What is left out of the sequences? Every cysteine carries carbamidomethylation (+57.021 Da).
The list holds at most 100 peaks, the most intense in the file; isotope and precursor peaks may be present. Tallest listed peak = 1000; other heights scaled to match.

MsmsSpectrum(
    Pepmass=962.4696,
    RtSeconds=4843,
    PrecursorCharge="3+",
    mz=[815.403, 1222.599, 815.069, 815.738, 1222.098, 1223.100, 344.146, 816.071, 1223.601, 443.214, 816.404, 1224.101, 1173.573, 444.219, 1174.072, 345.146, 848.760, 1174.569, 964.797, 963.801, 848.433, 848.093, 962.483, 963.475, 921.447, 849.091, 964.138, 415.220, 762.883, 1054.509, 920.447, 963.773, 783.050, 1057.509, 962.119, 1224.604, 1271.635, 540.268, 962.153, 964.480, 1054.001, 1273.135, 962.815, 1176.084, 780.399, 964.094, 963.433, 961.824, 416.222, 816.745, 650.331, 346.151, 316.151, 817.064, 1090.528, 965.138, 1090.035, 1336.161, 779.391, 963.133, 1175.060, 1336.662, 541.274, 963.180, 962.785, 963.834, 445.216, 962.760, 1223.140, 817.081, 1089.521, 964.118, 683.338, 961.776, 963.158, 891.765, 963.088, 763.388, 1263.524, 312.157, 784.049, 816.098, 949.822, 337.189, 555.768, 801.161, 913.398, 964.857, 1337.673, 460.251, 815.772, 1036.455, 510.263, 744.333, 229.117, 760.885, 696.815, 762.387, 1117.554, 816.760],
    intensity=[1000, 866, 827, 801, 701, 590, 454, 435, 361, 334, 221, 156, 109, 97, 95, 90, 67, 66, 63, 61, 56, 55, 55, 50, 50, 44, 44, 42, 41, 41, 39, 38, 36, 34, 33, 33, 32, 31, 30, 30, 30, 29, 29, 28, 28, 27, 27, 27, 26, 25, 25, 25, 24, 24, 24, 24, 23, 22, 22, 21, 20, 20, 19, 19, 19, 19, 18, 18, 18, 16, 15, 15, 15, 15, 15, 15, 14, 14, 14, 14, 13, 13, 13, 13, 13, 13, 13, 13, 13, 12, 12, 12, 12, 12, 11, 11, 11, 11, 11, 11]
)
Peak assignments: 229.117 [internal VE] | 312.157 [y5++] | 316.151 [a3] | 337.189 [internal PPAA] | 344.146 [b3] | 345.146 [b3 isotope] | 346.151 [b3 2nd isotope] | 415.220 [a4] | 443.214 [b4] | 444.219 [b4 isotope] | 460.251 [y4] | 540.268 [b5] | 541.274 [b5 isotope] | 779.391 [b8] | 848.093 [y24+++] | 848.433 [y24+++ isotope] | 848.760 [y24+++ 2nd isotope] | 849.091 [y24+++ 3rd isotope] | 920.447 [y8] | 1054.001 [y19++] | 1054.509 [y19++ isotope] | 1057.509 [y9] | 1089.521 [y20++] | 1173.573 [y22++] | 1174.072 [y22++ isotope] | 1174.569 [y22++ 2nd isotope] | 1175.060 [y22++ 3rd isotope] | 1222.098 [y23++] | 1222.599 [y23++ isotope] | 1223.100 [y23++ 2nd isotope] | 1223.601 [y23++ 3rd isotope] | 1271.635 [y24++] | 1336.161 [y25++] | 1336.662 [y25++ isotope]
Leading candidate: DVEVPPAASSATSFVEQLHPEAYSPTR - highly likely, 90%
Elemental formula: C127H193N33O44
Explained intensity: 48%
Backbone bonds with an ion: 10 of 26
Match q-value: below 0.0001
Residues whose order the peaks leave open: D1-V2, P6-A7, S9-L18, P20-A22, S24-R27

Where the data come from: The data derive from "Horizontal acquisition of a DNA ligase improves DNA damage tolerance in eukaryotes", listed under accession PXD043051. The specimen is from Adineta vaga. Sample conditions: material: whole animal soluble protein extract. Protein digestion was performed with trypsin. Instrument of acquisition: timsTOF Pro.